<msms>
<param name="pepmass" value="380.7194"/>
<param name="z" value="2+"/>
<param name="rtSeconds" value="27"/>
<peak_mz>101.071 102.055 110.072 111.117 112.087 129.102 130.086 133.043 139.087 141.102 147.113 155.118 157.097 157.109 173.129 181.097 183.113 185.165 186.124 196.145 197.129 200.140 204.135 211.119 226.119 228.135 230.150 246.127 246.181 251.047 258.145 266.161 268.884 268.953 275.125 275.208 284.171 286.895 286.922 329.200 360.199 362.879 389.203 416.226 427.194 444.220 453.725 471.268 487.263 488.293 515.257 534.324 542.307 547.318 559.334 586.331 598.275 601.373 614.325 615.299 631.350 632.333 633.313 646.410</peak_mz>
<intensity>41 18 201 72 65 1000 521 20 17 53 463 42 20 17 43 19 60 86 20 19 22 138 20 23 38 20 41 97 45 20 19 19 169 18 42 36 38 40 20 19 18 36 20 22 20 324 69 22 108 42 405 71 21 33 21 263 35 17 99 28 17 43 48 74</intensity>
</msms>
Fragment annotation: {"102.055": "imm. E", "112.087": "imm. R-NH3", "129.102": "y(1)-H2O", "130.086": "y(1)-NH3", "147.113": "y(1)", "211.119": "b(2)-NH3", "246.181": "y(2)", "258.145": "y(5)-H2O²⁺", "416.226": "a(4)", "427.194": "b(4)-NH3", "444.220": "b(4)", "487.263": "a(5)", "515.257": "b(5)", "586.331": "a(6)", "614.325": "b(6)"}
Candidates, best first:
* RASEAVK, probability 0.75
Observed mass: 759.424 Da

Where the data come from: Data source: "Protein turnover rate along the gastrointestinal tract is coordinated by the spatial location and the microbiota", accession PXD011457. The sample was obtained from Mus musculus. Sample details: fraction: SAX fraction pH 11. Proteins were digested with trypsin. The method of fragmentation was HCD.